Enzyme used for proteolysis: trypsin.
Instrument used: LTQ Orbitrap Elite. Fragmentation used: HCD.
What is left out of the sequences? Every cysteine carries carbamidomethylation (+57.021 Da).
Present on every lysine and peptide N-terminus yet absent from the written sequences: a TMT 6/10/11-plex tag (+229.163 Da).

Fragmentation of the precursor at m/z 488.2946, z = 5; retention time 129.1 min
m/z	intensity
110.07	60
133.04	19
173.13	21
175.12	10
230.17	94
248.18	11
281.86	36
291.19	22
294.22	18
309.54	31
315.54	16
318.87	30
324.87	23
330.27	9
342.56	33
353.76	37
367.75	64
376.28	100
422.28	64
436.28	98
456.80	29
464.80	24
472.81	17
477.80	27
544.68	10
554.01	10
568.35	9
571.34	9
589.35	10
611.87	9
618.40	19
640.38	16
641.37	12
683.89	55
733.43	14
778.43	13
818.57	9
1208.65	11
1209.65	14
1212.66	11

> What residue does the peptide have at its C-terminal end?
It is lysine (K).

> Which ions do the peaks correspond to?
376.28 y(1) +K; 618.40 y(3) +EI; 778.43 y(4) +C; 568.35 y(5)++ +K; 611.87 y(6)++ +S; 640.38 y(7)++ +G; 683.89 y(8)++ +S; 733.43 y(9)++ +V; 294.22 b(1)++ +K; 367.75 b(2)++ +F; 436.28 b(3)++ +H; 291.19 b(3)+++; 324.87 b(4)+++ +T; 554.01 b(9)+++; 477.80 b(4)-H2O++; 571.34 b(6)-NH3++; 589.35 internal SGSK; 110.07 imm. H; 133.04 imm. C(cam); 230.17 cleaved tag

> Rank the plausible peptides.
* KFHTVSGSKCEIK (0.99)

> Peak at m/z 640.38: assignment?
The signal at m/z 640.38 is annotated y(7)++: the last 7 residues (GSKCEIK), charge 2+.